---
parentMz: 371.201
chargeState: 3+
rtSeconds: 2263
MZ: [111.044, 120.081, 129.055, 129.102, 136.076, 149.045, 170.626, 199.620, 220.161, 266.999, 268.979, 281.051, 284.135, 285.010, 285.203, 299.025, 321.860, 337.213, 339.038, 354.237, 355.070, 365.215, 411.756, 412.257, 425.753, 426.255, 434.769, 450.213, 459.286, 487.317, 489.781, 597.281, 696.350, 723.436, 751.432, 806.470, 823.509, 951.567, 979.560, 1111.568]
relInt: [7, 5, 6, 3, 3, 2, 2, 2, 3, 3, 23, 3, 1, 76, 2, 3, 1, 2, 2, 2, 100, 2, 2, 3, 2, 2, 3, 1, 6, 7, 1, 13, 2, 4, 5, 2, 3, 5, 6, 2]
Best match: RKMVGSRMF
Posterior probability: 0.90
Chemical formula: C47H82N16O11S2; Calculated mass: 1110.5790 Da; Backbone bonds with an ion: 3 of 8; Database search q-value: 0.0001; Species: Homo sapiens
Labelled peaks: 120.081 -> imm. F; 199.620 -> b3-H2O++; 285.203 -> b2; 597.281 -> y5; 696.350 -> y6

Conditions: The sample was sourced from Homo sapiens. The sample: material: primary tumor tissue (colon); clinical group: colorectal adenocarcinoma; extract: HLA class I peptides (W6/32 immunoprecipitation). No protease was added before measurement. Run on Orbitrap Ascend.